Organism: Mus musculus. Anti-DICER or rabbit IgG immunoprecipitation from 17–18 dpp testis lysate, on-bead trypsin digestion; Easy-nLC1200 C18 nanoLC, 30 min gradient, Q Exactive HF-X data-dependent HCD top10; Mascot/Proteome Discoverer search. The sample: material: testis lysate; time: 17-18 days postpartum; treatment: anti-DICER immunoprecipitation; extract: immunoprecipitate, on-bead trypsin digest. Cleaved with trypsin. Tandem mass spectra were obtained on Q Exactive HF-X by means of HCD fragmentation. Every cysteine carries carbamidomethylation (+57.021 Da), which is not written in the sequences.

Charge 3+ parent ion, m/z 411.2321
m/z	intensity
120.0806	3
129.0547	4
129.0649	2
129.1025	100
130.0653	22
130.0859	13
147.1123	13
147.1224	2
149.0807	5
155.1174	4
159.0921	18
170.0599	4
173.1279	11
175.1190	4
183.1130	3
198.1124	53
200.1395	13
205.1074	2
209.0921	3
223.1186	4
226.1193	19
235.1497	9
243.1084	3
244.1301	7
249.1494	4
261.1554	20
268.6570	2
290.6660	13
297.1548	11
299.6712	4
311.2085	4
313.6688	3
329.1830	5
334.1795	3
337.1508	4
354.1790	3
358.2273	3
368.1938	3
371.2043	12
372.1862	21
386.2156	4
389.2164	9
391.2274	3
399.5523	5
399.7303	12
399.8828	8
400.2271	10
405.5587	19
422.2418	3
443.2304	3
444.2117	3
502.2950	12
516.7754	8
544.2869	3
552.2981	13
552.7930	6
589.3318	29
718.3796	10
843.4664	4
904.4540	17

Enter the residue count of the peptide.
The peptide has 10 residues.

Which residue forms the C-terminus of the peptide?
It is lysine (K).

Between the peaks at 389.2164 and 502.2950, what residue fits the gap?
That is a gap of 113.0786, so it matches leucine or isoleucine (L/I) (residue mass 113.0841).

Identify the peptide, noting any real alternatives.
KAKWESLQNK
ID confidence: near certain, 99%
Other candidates: nothing close

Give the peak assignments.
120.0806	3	?
129.0547	4	?
129.0649	2	?
129.1025	100	y1-H2O
130.0653	22	?
130.0859	13	y1-NH3
147.1123	13	y1
147.1224	2	?
149.0807	5	?
155.1174	4	?
159.0921	18	imm. W
170.0599	4	?
173.1279	11	?
175.1190	4	?
183.1130	3	b2-NH3
198.1124	53	?
200.1395	13	b2
205.1074	2	?
209.0921	3	?
223.1186	4	?
226.1193	19	?
235.1497	9	?
243.1084	3	?
244.1301	7	y2-NH3
249.1494	4	b4-NH3(2+)
261.1554	20	y2
268.6570	2	?
290.6660	13	?
297.1548	11	?
299.6712	4	?
311.2085	4	b3-NH3
313.6688	3	b5-NH3(2+)
329.1830	5	int. SLQ
334.1795	3	?
337.1508	4	?
354.1790	3	?
358.2273	3	?
368.1938	3	?
371.2043	12	y3-H2O
372.1862	21	y3-NH3
386.2156	4	?
389.2164	9	y3
391.2274	3	?
399.5523	5	?
399.7303	12	?
399.8828	8	?
400.2271	10	?
405.5587	19	p-NH3(3+)
422.2418	3	b7(2+)
443.2304	3	?
444.2117	3	y7-NH3(2+)
502.2950	12	y4
516.7754	8	y8(2+)
544.2869	3	?
552.2981	13	y9(2+)
552.7930	6	?
589.3318	29	y5
718.3796	10	y6
843.4664	4	b7
904.4540	17	y7

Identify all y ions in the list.
y1, y2, y3, y4, y5, y6, y7, y8 and y9.

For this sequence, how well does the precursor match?
+1.9 ppm, based on a calculated m/z of 411.2313.